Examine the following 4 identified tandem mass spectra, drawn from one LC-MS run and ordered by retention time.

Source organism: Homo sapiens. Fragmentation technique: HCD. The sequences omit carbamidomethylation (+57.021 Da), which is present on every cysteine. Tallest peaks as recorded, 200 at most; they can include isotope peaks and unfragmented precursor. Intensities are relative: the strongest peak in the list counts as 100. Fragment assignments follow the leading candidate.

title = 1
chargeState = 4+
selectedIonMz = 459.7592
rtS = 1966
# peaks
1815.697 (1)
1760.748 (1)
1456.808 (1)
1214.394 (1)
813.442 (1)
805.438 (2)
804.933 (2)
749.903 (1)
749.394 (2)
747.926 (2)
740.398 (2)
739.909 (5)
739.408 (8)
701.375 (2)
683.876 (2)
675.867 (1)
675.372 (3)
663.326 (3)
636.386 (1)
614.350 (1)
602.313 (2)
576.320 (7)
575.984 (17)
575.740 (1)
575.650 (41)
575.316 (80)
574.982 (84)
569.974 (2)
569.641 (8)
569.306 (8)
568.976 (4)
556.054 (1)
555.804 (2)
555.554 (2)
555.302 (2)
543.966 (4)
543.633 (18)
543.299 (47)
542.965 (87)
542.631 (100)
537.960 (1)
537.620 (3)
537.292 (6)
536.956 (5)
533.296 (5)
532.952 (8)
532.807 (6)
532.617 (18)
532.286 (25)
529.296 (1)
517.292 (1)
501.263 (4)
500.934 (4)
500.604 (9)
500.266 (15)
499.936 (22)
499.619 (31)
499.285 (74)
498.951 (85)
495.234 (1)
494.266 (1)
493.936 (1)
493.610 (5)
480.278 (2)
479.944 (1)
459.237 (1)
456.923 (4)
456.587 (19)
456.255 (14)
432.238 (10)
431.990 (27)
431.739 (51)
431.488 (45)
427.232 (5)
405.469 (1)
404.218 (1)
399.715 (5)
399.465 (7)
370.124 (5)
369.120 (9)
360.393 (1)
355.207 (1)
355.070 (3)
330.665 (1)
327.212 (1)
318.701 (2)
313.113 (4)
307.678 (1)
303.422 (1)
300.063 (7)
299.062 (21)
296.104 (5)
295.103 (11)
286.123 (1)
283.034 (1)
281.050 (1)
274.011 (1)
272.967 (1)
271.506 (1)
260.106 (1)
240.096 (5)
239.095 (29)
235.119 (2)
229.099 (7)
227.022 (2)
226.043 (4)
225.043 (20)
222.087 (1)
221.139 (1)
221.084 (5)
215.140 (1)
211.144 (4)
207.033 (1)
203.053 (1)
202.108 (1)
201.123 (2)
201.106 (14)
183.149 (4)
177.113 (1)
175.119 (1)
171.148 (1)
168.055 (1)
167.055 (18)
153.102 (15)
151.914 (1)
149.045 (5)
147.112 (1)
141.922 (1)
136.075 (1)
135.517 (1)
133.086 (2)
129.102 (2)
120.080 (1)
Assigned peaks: 147.112: y1, 327.212: y5^2, 355.207: y10^3, 479.944: y13^3, 747.926: y14^2, 498.951: y14^3, 813.442: y15^2, 542.631: y15^3, 574.982: y16^3, 431.488: y16^4, 211.144: b2, 129.102: y1-H2O, 318.701: y5-NH3^2, 739.408: y14-NH3^2, 804.933: y15-NH3^2, 183.149: a2, 201.106: internal PM-CO, 229.099: internal PM, 260.106: internal MGA, 286.123: internal PMG, 432.238: internal GAFR, 120.080: Imm-F, 202.108: internal PM-CO isotope, 431.739: y16^4 isotope, 431.990: y16^4 2nd isotope, 480.278: y13^3 isotope, 499.285: y14^3 isotope, 499.619: y14^3 2nd isotope, 542.965: y15^3 isotope, 543.299: y15^3 2nd isotope, 543.633: y15^3 3rd isotope, 575.316: y16^3 isotope, 575.650: y16^3 2nd isotope, 575.984: y16^3 3rd isotope, 739.909: y14-NH3^2 isotope, 805.438: y15-NH3^2 isotope
Assignment: IPMGAFRPGAGQPPRRK (prob. 0.90)
Modifications: none | Precursor error: -1.3 ppm | Residues whose order the peaks leave open: A5-R7, P8-Q12, P13-R16

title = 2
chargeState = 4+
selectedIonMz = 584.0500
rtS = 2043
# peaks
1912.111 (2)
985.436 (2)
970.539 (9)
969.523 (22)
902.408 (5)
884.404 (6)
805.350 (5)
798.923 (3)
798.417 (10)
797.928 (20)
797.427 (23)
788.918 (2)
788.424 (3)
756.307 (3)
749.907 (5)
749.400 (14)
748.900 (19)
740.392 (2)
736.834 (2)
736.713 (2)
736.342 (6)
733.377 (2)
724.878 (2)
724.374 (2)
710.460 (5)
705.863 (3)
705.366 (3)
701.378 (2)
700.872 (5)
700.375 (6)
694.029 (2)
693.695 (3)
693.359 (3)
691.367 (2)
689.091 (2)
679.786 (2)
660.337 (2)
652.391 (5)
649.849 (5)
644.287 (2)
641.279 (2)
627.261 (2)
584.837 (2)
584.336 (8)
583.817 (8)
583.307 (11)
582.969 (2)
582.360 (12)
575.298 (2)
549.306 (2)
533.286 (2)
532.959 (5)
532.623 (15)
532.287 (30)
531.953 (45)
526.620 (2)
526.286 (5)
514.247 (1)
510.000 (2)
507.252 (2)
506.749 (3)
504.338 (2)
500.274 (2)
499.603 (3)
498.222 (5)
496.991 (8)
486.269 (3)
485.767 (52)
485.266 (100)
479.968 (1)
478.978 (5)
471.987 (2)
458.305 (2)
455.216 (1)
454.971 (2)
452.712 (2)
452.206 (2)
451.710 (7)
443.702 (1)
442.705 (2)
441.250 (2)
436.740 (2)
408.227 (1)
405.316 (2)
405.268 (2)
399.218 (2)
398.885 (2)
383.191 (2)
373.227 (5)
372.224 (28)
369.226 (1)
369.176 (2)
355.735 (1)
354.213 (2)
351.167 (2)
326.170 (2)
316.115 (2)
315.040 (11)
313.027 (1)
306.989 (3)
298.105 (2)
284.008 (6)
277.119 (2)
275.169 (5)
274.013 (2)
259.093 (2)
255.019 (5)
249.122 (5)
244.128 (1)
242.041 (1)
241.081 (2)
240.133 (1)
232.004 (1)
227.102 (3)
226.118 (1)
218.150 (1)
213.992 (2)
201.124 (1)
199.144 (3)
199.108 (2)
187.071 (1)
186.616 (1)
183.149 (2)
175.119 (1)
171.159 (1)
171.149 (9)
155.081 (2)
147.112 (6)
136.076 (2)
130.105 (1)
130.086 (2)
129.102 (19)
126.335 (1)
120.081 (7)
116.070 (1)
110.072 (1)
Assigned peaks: 147.112: y1, 218.150: y2, 275.169: y3, 372.224: y4, 186.616: y4^2, 582.360: y6, 710.460: y7, 355.735: y7^2, 649.849: y12^2, 700.375: y13^2, 748.900: y14^2, 499.603: y14^3, 797.427: y15^2, 531.953: y15^3, 227.102: b2, 326.170: b3, 455.216: b4, 641.279: b6, 129.102: y1-H2O, 130.086: y1-NH3, 201.124: y2-NH3, 354.213: y4-H2O, 691.367: y13-H2O^2, 740.392: y14-NH3^2, 788.424: y15-H2O^2, 199.108: a2, 226.118: internal PGA, 298.105: internal EEG-H2O, 316.115: internal EEG, 383.191: internal EGVP, 498.222: internal PPTSD, 627.261: internal PPTSDE, 130.105: y1-H2O isotope, 373.227: y4 isotope, 532.287: y15^3 isotope, 532.623: y15^3 2nd isotope, 532.959: y15^3 3rd isotope, 700.872: y13^2 isotope, 701.378: y13^2 2nd isotope, 749.400: y14^2 isotope, 749.907: y14^2 2nd isotope, 797.928: y15^2 isotope
Assignment: PEVEEGVPPTSDEEKKPIPGAK (prob. 0.99)
Modifications: none | Precursor error: -3.8 ppm | Residues whose order the peaks leave open: P1-E2, E5-G6, S11-K15, P17-I18

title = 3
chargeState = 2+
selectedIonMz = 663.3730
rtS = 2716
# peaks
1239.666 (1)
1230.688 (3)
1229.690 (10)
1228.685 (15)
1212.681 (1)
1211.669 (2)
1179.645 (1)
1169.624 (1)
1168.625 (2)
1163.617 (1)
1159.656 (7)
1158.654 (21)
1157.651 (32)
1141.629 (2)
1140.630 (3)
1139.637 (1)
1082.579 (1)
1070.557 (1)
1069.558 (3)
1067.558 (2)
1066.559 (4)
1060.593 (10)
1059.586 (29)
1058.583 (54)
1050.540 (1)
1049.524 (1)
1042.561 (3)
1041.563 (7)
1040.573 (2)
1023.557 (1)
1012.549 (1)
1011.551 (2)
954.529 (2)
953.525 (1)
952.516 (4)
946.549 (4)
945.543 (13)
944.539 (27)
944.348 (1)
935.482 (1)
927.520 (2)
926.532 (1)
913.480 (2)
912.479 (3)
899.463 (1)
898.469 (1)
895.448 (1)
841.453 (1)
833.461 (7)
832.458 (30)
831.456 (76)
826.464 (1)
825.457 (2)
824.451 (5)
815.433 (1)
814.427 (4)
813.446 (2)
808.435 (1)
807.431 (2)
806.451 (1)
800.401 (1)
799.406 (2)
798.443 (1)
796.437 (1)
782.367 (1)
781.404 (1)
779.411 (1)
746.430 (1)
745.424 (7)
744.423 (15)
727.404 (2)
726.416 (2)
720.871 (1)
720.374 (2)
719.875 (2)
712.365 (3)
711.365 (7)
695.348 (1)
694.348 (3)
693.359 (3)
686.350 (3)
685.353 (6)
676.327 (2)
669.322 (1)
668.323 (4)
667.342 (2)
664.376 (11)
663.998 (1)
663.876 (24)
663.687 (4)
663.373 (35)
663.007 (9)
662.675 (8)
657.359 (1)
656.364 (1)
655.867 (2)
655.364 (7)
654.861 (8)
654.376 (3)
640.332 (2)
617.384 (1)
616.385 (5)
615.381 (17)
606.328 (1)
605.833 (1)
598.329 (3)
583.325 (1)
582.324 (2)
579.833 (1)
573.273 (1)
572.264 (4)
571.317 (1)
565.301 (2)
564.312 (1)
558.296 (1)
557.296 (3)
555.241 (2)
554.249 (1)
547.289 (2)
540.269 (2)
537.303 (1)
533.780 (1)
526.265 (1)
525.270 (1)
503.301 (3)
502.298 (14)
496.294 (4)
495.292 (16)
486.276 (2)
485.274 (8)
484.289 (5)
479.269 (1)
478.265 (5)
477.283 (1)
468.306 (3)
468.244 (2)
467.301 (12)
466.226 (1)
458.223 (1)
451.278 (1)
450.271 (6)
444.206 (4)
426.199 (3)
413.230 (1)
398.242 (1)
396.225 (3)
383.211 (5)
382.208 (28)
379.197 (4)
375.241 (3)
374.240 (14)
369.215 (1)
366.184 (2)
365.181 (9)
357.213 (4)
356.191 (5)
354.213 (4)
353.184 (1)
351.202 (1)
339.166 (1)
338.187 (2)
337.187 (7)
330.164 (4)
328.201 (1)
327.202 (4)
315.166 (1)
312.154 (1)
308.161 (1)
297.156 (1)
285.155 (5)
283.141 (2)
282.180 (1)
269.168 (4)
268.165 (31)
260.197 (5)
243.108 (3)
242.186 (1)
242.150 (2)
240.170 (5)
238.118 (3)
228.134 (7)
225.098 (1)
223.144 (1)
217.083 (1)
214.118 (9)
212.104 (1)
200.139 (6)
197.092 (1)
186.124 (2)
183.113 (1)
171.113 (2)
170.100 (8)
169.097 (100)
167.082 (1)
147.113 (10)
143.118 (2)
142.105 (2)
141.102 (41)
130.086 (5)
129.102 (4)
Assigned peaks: 147.113: y1, 260.197: y2, 374.240: y3, 502.298: y4, 615.381: y5, 744.423: y6, 831.456: y7, 944.539: y8, 1058.583: y9, 1157.651: y10, 1228.685: y11, 169.097: b2, 268.165: b3, 382.208: b4, 495.292: b5, 582.324: b6, 711.365: b7, 824.451: b8, 952.516: b9, 1066.559: b10, 1179.645: b11, 129.102: y1-H2O, 130.086: y1-NH3, 242.186: y2-H2O, 357.213: y3-NH3, 484.289: y4-H2O, 485.274: y4-NH3, 726.416: y6-H2O, 727.404: y6-NH3, 813.446: y7-H2O, 814.427: y7-NH3, 926.532: y8-H2O, 927.520: y8-NH3, 1040.573: y9-H2O, 1041.563: y9-NH3, 1139.637: y10-H2O, 1140.630: y10-NH3, 1211.669: y11-NH3, 365.181: b4-NH3, 477.283: b5-H2O, 478.265: b5-NH3, 564.312: b6-H2O, 565.301: b6-NH3, 693.359: b7-H2O, 807.431: b8-NH3, 935.482: b9-NH3, 1049.524: b10-NH3, 141.102: a2, 240.170: a3, 354.213: a4, 467.301: a5, 654.861: precursor-NH3^2, 663.373: precursor^2, 143.118: internal AV-CO, 171.113: internal AV, 186.124: internal VN-CO, 200.139: internal NL-CO, 214.118: internal VN, 217.083: internal SE, 228.134: internal NL, 242.150: internal IQ, 243.108: internal QN, 285.155: internal AVN, 297.156: internal NLS-H2O, 312.154: internal LSE-H2O, 315.166: internal NLS, 327.202: internal VNL, 330.164: internal LSE, 356.191: internal IQN, 398.242: internal AVNL, 444.206: internal NLSE, 458.223: internal SEIQ, 142.105: a2 isotope, 170.100: b2 isotope, 269.168: b3 isotope, 366.184: b4-NH3 isotope, 375.241: y3 isotope, 383.211: b4 isotope, 468.306: a5 isotope, 479.269: b5-NH3 isotope, 486.276: y4-NH3 isotope, 496.294: b5 isotope, 503.301: y4 isotope, 583.325: b6 isotope, 616.385: y5 isotope, 617.384: y5 2nd isotope, 655.364: precursor-NH3^2 isotope, 655.867: precursor-NH3^2 2nd isotope, 656.364: precursor-NH3^2 3rd isotope, 663.876: precursor^2 isotope, 664.376: precursor^2 2nd isotope, 712.365: b7 isotope, 745.424: y6 isotope, 746.430: y6 2nd isotope, 808.435: b8-NH3 isotope, 815.433: y7-NH3 isotope, 825.457: b8 isotope, 826.464: b8 2nd isotope, 832.458: y7 isotope, 833.461: y7 2nd isotope, 945.543: y8 isotope, 946.549: y8 2nd isotope, 953.525: b9 isotope, 1042.561: y9-NH3 isotope, 1059.586: y9 isotope, 1060.593: y9 2nd isotope, 1067.558: b10 isotope, 1141.629: y10-NH3 isotope, 1158.654: y10 isotope, 1159.656: y10 2nd isotope, 1212.681: y11-NH3 isotope, 1229.690: y11 isotope, 1230.688: y11 2nd isotope
Assignment: PAVNLSEIQNIK (prob. 0.99)
Modifications: none | Precursor error: -2.7 ppm | Residues whose order the peaks leave open: none

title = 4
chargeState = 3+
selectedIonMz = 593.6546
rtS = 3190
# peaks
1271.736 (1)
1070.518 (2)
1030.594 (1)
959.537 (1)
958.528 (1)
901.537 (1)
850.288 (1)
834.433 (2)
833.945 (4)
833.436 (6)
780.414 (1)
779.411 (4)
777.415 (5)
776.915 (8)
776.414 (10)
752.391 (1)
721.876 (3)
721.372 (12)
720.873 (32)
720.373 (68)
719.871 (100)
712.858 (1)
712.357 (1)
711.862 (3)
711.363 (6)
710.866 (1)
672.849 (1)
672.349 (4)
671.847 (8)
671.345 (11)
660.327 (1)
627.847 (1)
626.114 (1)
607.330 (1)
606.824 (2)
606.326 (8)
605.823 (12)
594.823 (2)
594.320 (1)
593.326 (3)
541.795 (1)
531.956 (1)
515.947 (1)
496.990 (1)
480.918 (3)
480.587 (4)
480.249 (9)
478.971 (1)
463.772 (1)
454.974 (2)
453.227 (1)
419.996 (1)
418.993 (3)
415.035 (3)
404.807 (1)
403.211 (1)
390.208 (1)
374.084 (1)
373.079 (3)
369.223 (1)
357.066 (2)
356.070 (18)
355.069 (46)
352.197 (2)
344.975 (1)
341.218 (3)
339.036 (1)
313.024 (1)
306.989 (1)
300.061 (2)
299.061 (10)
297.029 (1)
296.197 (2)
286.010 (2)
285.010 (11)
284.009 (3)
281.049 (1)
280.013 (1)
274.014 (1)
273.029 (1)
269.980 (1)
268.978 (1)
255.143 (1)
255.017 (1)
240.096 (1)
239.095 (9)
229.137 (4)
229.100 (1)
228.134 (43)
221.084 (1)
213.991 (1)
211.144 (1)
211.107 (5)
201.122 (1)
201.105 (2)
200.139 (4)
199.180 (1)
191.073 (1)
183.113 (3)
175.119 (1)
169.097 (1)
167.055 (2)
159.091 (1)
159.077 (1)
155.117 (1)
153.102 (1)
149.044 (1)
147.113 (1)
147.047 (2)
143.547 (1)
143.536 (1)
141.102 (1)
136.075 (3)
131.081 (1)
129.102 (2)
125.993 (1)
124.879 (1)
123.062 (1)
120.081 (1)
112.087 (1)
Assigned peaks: 175.119: y1, 369.223: y3, 779.411: y8, 390.208: y8^2, 541.795: y10^2, 605.823: y12^2, 671.345: y13^2, 719.871: y14^2, 480.249: y14^3, 776.414: y15^2, 833.436: y16^2, 228.134: b2, 341.218: b3, 255.143: y2-NH3, 352.197: y3-NH3, 711.363: y14-NH3^2, 211.107: b2-NH3, 200.139: a2, 201.105: internal PM-CO, 211.144: internal IP, 229.100: internal PM, 660.327: internal PMGAFR, 112.087: Imm-R-NH3, 120.081: Imm-F, 229.137: b2 isotope, 480.587: y14^3 isotope, 480.918: y14^3 2nd isotope, 606.326: y12^2 isotope, 606.824: y12^2 2nd isotope, 607.330: y12^2 3rd isotope, 671.847: y13^2 isotope, 672.349: y13^2 2nd isotope, 672.849: y13^2 3rd isotope, 711.862: y14-NH3^2 isotope, 712.357: y14-NH3^2 2nd isotope, 712.858: y14-NH3^2 3rd isotope, 720.373: y14^2 isotope, 720.873: y14^2 2nd isotope, 721.372: y14^2 3rd isotope, 776.915: y15^2 isotope, 777.415: y15^2 2nd isotope, 780.414: y8 isotope, 833.945: y16^2 isotope
Assignment: INIPMGAFRPGAGQPPR (prob. 0.90)
Modifications: none | Precursor error: +0.5 ppm | Residues whose order the peaks leave open: G6-A7, F8-R9, P10-Q14